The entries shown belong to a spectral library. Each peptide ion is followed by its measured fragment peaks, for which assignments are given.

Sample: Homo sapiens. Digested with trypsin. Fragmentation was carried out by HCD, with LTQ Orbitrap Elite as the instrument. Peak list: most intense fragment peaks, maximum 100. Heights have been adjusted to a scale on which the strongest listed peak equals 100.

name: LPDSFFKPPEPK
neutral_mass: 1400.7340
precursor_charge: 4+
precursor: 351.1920
peak_list:
- [120.035, 1]
- [120.043, 1]
- [120.081, 100, "imm F"]
- [120.124, 3]
- [126.056, 3]
- [126.128, 3]
- [129.103, 72, "y1-H2O"]
- [129.150, 1]
- [130.087, 9, "y1-NH3"]
- [140.144, 57]
- [141.103, 1]
- [147.113, 11, "y1"]
- [159.093, 1]
- [159.113, 9]
- [173.129, 1]
- [175.120, 1]
- [181.134, 3]
- [183.150, 4, "a2"]
- [183.611, 1]
- [185.093, 5]
- [195.114, 6]
- [197.608, 3]
- [203.067, 1]
- [206.614, 5]
- [209.129, 1]
- [211.145, 4, "b2"]
- [212.141, 1]
- [213.088, 19]
- [226.155, 8, "y2-H2O"]
- [227.103, 5]
- [230.114, 2]
- [231.150, 2]
- [244.166, 33, "y2"]
- [254.153, 1]
- [259.143, 1]
- [272.126, 4]
- [276.172, 4]
- [282.110, 10, "internal PDS-H2O"]
- [284.163, 4, "y5²⁺"]
- [286.178, 1]
- [296.157, 3]
- [297.156, 1]
- [299.135, 4]
- [300.120, 15, "internal PDS"]
- [308.160, 2, "b3-H2O"]
- [324.155, 16, "internal PPE"]
- [325.153, 3]
- [326.173, 6, "b3"]
- [332.124, 1]
- [333.260, 14]
- [334.273, 3]
- [341.815, 1]
- [355.199, 13, "y3-H2O"]
- [358.805, 2]
- [363.184, 2]
- [371.851, 3]
- [385.208, 3, "a4"]
- [395.194, 6, "b4-H2O"]
- [399.863, 6]
- [401.191, 4]
- [410.205, 6]
- [413.203, 9, "b4"]
- [414.871, 1]
- [419.194, 2]
- [429.176, 3]
- [431.362, 5]
- [434.241, 3]
- [439.221, 3]
- [449.408, 1]
- [452.253, 2, "y4-H2O"]
- [454.266, 1]
- [455.929, 4]
- [456.428, 4]
- [466.749, 1, "b8²⁺"]
- [470.262, 8, "y4"]
- [520.448, 2]
- [543.490, 1]
- [549.304, 4, "y5-H2O"]
- [567.315, 31, "y5"]
- [577.464, 1]
- [588.510, 3]
- [603.559, 4]
- [607.324, 1]
- [659.584, 7]
- [685.596, 1]
- [722.356, 2, "internal PDSFFK"]
- [742.691, 1]
- [771.714, 9]
- [798.719, 3]
- [819.403, 3]
Confidence: almost certain, 99%

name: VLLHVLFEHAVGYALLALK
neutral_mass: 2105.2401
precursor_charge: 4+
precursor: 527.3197
peak_list:
- [120.081, 17, "imm F"]
- [129.103, 44, "y1-H2O"]
- [130.087, 43, "y1-NH3"]
- [136.076, 63, "imm Y"]
- [140.144, 6]
- [143.118, 4]
- [147.113, 61, "y1"]
- [157.134, 33, "internal AL-CO"]
- [164.119, 3]
- [166.062, 9]
- [173.128, 4]
- [185.129, 32, "internal AL"]
- [185.166, 40, "a2"]
- [193.098, 9]
- [199.182, 22, "internal LL-CO"]
- [209.104, 10, "internal HA"]
- [209.141, 12, "internal HV-CO"]
- [213.160, 30, "b2"]
- [222.664, 3, "y4²⁺"]
- [223.156, 5, "internal LH-CO"]
- [227.176, 16, "internal LL"]
- [228.135, 3, "internal AVG"]
- [234.125, 6]
- [237.136, 12, "internal HV"]
- [242.188, 5, "y2-H2O"]
- [249.099, 4, "internal EH-H2O"]
- [251.151, 31, "internal LH"]
- [260.197, 49, "y2"]
- [267.109, 4, "internal EH"]
- [292.130, 5, "internal GYA"]
- [298.214, 28, "internal ALL"]
- [313.185, 4]
- [331.235, 60, "y3"]
- [350.221, 17, "internal LHV"]
- [364.236, 12, "internal LLH"]
- [369.250, 3, "internal ALLA"]
- [382.200, 20]
- [391.207, 3]
- [405.215, 3, "internal GYAL"]
- [417.717, 17]
- [424.745, 3]
- [435.309, 12, "a4"]
- [438.743, 12]
- [444.319, 65, "y4"]
- [460.264, 3]
- [463.303, 22, "b4"]
- [474.261, 13]
- [495.285, 14]
- [495.769, 12]
- [523.793, 3]
- [530.818, 22]
- [534.378, 4, "a5"]
- [544.818, 100, "b9²⁺"]
- [552.305, 14]
- [557.406, 28, "y5"]
- [562.373, 18, "b5"]
- [563.298, 5]
- [566.339, 13]
- [580.338, 68, "b10²⁺"]
- [598.305, 5]
- [608.851, 5]
- [612.816, 11]
- [613.308, 4]
- [615.875, 12]
- [626.333, 14]
- [628.444, 16, "y6"]
- [629.870, 17, "b11²⁺"]
- [658.382, 57, "b12²⁺"]
- [669.356, 3]
- [669.856, 4]
- [675.456, 10, "b6"]
- [690.374, 5]
- [697.368, 14]
- [723.453, 3]
- [725.910, 21]
- [739.914, 9, "b13²⁺"]
- [740.419, 9, "b13²⁺ 13C"]
- [755.393, 4]
- [763.389, 4]
- [775.438, 3, "b14²⁺"]
- [775.927, 4]
- [822.514, 3]
- [848.525, 14, "y8"]
- [852.497, 5]
- [853.465, 5]
- [889.456, 3]
- [947.607, 9]
- [951.565, 33, "b8"]
- [990.508, 3]
- [1018.633, 5, "y10"]
Confidence: almost certain, 99%

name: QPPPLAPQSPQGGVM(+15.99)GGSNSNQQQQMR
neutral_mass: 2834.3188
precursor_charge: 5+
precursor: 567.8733
peak_list:
- [129.066, 12]
- [129.103, 11]
- [136.076, 9]
- [138.055, 6]
- [139.050, 8]
- [156.077, 5]
- [157.062, 9]
- [158.093, 7, "y1-NH3"]
- [167.119, 9, "internal PP-CO"]
- [174.088, 6, "internal SN-CO"]
- [175.120, 56, "y1"]
- [181.098, 40]
- [183.150, 9, "internal PL-CO"]
- [184.073, 9, "internal SN-H2O"]
- [195.114, 8, "internal PP"]
- [198.124, 18, "a2"]
- [202.083, 24, "internal SN"]
- [205.065, 13, "internal M(+15.99)G"]
- [208.109, 23, "b2-H2O"]
- [209.093, 64, "b2-NH3"]
- [211.145, 6, "internal PL"]
- [226.086, 7]
- [226.119, 86, "b2"]
- [239.115, 8]
- [240.099, 17]
- [257.125, 11, "internal QQ"]
- [262.086, 7, "internal M(+15.99)GG"]
- [271.103, 6]
- [280.203, 47]
- [282.181, 12, "internal PLA"]
- [283.141, 10, "internal PQG"]
- [289.137, 7, "y2-NH3"]
- [293.637, 12]
- [295.141, 10, "internal PQS-H2O"]
- [297.156, 6, "internal APQ"]
- [298.147, 7]
- [305.161, 9, "b3-H2O"]
- [306.162, 48, "y2"]
- [308.197, 43, "internal PPL"]
- [313.115, 6]
- [313.151, 31, "internal PQS"]
- [322.149, 5]
- [323.173, 7, "b3"]
- [336.666, 9]
- [340.162, 15, "internal PQGG"]
- [351.241, 13]
- [361.155, 10, "internal GGVM(+15.99)"]
- [368.158, 9]
- [379.235, 83, "internal PPLA"]
- [400.695, 16]
- [403.200, 5, "b4-NH3"]
- [405.248, 7, "internal PPPL"]
- [411.239, 11]
- [417.193, 12, "y3-NH3"]
- [420.224, 8, "b4"]
- [434.219, 61, "y3"]
- [439.232, 26, "internal PQGGV"]
- [463.158, 6]
- [476.288, 10, "internal PPPLA"]
- [488.291, 18]
- [493.318, 13]
- [507.289, 5]
- [515.299, 25, "b5-H2O"]
- [516.285, 31, "b5-NH3"]
- [522.272, 6]
- [526.265, 9]
- [528.229, 6]
- [533.311, 12, "b5"]
- [538.271, 9]
- [544.274, 9]
- [545.251, 20, "y4-NH3"]
- [558.346, 9]
- [562.279, 100, "y4"]
- [572.263, 8]
- [586.265, 5, "internal PQGGVM(+15.99)"]
- [586.339, 53, "b6-H2O"]
- [587.331, 29]
- [604.347, 58, "b6"]
- [634.295, 5]
- [635.279, 9]
- [652.309, 17]
- [672.312, 7]
- [673.300, 22]
- [690.337, 80, "y5"]
- [692.341, 8]
- [700.318, 10]
- [743.446, 6]
- [751.379, 12]
- [784.347, 6]
- [801.368, 26, "y6-NH3"]
- [811.457, 7, "b8-H2O"]
- [818.396, 36, "y6"]
- [898.474, 10, "b9-H2O"]
- [899.499, 6]
- [915.409, 10, "y7-NH3"]
- [916.503, 7]
- [932.443, 17, "y7"]
- [1002.438, 7, "y8-NH3"]
- [1019.469, 11, "y8"]
- [1133.517, 6, "y9"]
Confidence: almost certain, 99%

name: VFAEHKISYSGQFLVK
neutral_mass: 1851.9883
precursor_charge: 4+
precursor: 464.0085
peak_list:
- [120.081, 100, "imm F"]
- [120.122, 2]
- [129.066, 3]
- [129.103, 29, "y1-H2O"]
- [130.087, 21, "y1-NH3"]
- [131.119, 2]
- [136.076, 38, "imm Y"]
- [140.144, 25]
- [145.061, 3, "internal SG"]
- [147.113, 31, "y1"]
- [159.077, 2]
- [169.062, 2]
- [173.093, 2]
- [173.129, 3, "internal IS-CO"]
- [175.120, 6]
- [183.114, 3, "internal IS-H2O"]
- [185.165, 6, "internal LV-CO"]
- [186.088, 5, "internal GQ"]
- [187.145, 5]
- [191.118, 6, "internal FA-CO"]
- [197.129, 4]
- [199.181, 17]
- [201.124, 4, "internal IS"]
- [213.088, 2]
- [213.161, 2, "internal LV"]
- [215.140, 6]
- [219.115, 5, "internal FA"]
- [219.150, 23, "a2"]
- [223.108, 8, "internal SY-CO"]
- [227.177, 3]
- [228.135, 6]
- [228.172, 3, "y2-H2O"]
- [231.114, 4]
- [233.165, 12, "internal FL-CO"]
- [234.125, 3]
- [234.146, 3]
- [240.135, 3]
- [242.151, 4]
- [243.134, 8]
- [246.182, 19, "y2"]
- [247.145, 9, "b2"]
- [249.099, 3, "internal EH-H2O"]
- [249.161, 3]
- [251.103, 4, "internal SY"]
- [258.146, 5]
- [261.160, 11, "internal FL"]
- [262.120, 5]
- [266.162, 4, "internal HK"]
- [267.110, 3, "internal EH"]
- [272.174, 2]
- [273.120, 2, "internal SGQ"]
- [276.134, 2, "internal QF"]
- [276.158, 4]
- [288.203, 4]
- [306.241, 5]
- [318.183, 2, "b3"]
- [333.157, 4, "internal GQF"]
- [338.144, 4]
- [339.168, 2]
- [342.205, 3]
- [359.268, 8, "y3"]
- [360.031, 3]
- [361.028, 3]
- [363.189, 3]
- [372.191, 4]
- [375.205, 3]
- [401.219, 3]
- [425.184, 4]
- [439.219, 6]
- [445.378, 8]
- [446.208, 2]
- [455.212, 4]
- [466.242, 3, "internal AEHK"]
- [474.754, 2]
- [485.220, 2, "internal FAEH"]
- [497.229, 2]
- [500.250, 3]
- [505.737, 5]
- [506.335, 14, "y4"]
- [518.268, 3]
- [556.826, 3]
- [561.314, 2]
- [563.294, 2]
- [569.292, 3]
- [572.354, 4]
- [579.322, 2]
- [581.312, 4]
- [582.335, 3]
- [584.282, 4, "b5"]
- [586.286, 4]
- [617.366, 4, "y5-NH3"]
- [674.388, 3, "y6-NH3"]
- [683.311, 3]
- [685.439, 6]
- [691.415, 3, "y6"]
- [700.332, 12]
- [712.392, 3]
- [778.454, 3, "y7"]
- [813.413, 7]
- [1010.480, 3]
Confidence: highly likely, 90%

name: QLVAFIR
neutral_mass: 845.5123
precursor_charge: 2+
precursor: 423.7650
peak_list:
- [120.081, 46, "imm F"]
- [129.067, 12]
- [129.103, 23]
- [129.139, 8]
- [130.066, 3]
- [130.087, 6]
- [132.081, 8]
- [136.077, 6]
- [140.144, 6]
- [141.066, 3]
- [141.103, 40]
- [143.118, 8, "internal VA-CO"]
- [147.113, 9]
- [152.108, 2]
- [156.113, 3]
- [157.097, 2]
- [157.109, 2, "y1-H2O"]
- [158.093, 14, "y1-NH3"]
- [159.092, 16]
- [169.134, 7]
- [170.061, 3]
- [171.113, 7, "internal VA"]
- [175.120, 68, "y1"]
- [183.114, 2]
- [185.166, 2]
- [187.088, 10]
- [191.119, 5, "internal AF-CO"]
- [196.145, 91]
- [196.233, 2]
- [197.129, 40]
- [199.109, 2]
- [199.180, 3]
- [201.124, 3]
- [214.156, 28, "a2"]
- [219.113, 8, "internal AF"]
- [224.140, 30, "b2-H2O"]
- [225.124, 6, "b2-NH3"]
- [226.155, 2]
- [227.104, 2]
- [227.155, 2]
- [228.173, 3]
- [229.131, 6]
- [233.165, 12, "internal FI-CO"]
- [242.151, 2, "b2"]
- [244.167, 7]
- [255.149, 2]
- [258.144, 2]
- [261.159, 8, "internal FI"]
- [271.178, 21, "y2-NH3"]
- [272.177, 15]
- [282.182, 2]
- [288.204, 17, "y2"]
- [296.199, 6]
- [300.172, 6]
- [308.196, 2]
- [318.183, 8, "internal VAF"]
- [323.209, 8, "b3-H2O"]
- [324.158, 2]
- [324.191, 10, "b3-NH3"]
- [345.226, 2]
- [394.245, 6, "b4-H2O"]
- [396.298, 18]
- [414.761, 13, "precursor-H2O²⁺"]
- [418.247, 9, "y3-NH3"]
- [432.258, 14]
- [433.262, 14]
- [435.273, 38, "y3"]
- [489.283, 5, "y4-NH3"]
- [506.310, 99, "y4"]
- [509.276, 2]
- [528.327, 2]
- [541.317, 3, "b5-H2O"]
- [545.342, 26]
- [546.345, 32]
- [588.354, 2, "y5-NH3"]
- [605.379, 100, "y5"]
- [718.461, 9, "y6"]
- [732.426, 12]
Confidence: almost certain, 99%